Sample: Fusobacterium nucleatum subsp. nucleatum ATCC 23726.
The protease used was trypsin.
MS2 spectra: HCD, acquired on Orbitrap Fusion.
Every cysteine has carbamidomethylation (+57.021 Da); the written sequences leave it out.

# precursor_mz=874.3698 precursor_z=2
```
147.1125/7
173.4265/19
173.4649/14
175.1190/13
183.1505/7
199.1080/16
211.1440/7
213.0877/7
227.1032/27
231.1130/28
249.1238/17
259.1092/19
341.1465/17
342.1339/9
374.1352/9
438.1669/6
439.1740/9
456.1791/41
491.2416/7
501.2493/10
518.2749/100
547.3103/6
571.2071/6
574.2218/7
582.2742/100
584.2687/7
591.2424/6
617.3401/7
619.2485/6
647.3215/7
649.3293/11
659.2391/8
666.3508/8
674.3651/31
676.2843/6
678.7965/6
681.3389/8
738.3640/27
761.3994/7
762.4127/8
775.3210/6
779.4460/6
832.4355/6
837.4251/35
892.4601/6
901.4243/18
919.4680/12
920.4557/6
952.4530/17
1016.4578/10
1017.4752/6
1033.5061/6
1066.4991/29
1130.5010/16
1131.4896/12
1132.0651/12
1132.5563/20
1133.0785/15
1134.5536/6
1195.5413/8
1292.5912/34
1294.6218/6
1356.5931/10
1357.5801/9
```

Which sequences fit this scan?
1. EFDPENDYGVPYM[Oxidation]R, 0.99

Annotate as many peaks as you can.
175.1190 [y1] | 249.1238 [a2] | 259.1092 [b2-H2O] | 341.1465 [int(PEN)] | 374.1352 [b3-H2O] | 518.2749 [y4-CH4SO] | 582.2742 [y4] | 617.3401 [y5-CH4SO] | 674.3651 [y6-CH4SO] | 678.7965 [y11²⁺] | 681.3389 [y5] | 738.3640 [y6] | 837.4251 [y7-CH4SO] | 901.4243 [y7] | 952.4530 [y8-CH4SO] | 1016.4578 [y8] | 1066.4991 [y9-CH4SO] | 1130.5010 [y9] | 1195.5413 [y10-CH4SO] | 1292.5912 [y11-CH4SO] | 1356.5931 [y11]

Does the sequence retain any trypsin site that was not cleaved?
Zero.

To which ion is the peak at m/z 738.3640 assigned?
The peak at m/z 738.3640 is the ion y6, which here means the last 6 residues (GVPYMR), charge 1+.

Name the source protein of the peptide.
ABC transporter, solute-binding protein (potD, D5RAM6), residues 116 to 129.

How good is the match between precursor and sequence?
Theoretical m/z 874.3671; mass error +3.1 ppm.